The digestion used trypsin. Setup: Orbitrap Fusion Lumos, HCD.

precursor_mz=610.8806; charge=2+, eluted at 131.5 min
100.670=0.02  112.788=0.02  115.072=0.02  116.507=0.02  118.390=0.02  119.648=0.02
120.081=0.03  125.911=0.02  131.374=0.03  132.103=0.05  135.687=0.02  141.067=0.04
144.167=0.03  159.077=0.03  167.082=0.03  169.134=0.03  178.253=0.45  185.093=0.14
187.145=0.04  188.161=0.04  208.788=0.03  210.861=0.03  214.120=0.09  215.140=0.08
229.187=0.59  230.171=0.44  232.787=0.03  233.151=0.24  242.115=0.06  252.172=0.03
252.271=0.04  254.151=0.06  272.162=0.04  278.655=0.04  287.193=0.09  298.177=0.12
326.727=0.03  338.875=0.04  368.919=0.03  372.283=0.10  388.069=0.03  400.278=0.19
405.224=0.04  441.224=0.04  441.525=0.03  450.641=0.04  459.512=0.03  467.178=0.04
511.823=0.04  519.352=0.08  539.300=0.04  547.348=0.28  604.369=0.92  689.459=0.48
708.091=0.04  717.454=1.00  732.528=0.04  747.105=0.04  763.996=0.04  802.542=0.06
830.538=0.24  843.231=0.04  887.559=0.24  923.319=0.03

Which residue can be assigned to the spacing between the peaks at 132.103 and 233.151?
Subtraction gives 101.048, which matches the residue mass of threonine (T) (101.048).

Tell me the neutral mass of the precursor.
Take the m/z, subtract 1.00728, multiply what remains by 2, and you get 1219.747 Da.

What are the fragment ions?
120.081 immonium F | 132.103 y1+ | 141.067 internal-GT-H2O | 159.077 internal-GT | 215.140 y2-H2O+ | 230.171 intact tag | 233.151 y2+ | 254.151 internal-LGT-H2O | 272.162 internal-LGT | 287.193 b1+ | 372.283 a2+ | 400.278 b2+ | 519.352 a3+ | 547.348 b3+ | 604.369 b4+ | 689.459 a5+ | 717.454 b5+ | 802.542 a6+ | 830.538 b6+ | 887.559 b7+

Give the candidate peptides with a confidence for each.
[+229.1629]-GLFGLLGTTL
Confidence: 99%

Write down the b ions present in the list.
b1, b2, b3, b4, b5, b6 and b7.

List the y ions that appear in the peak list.
y1 and y2.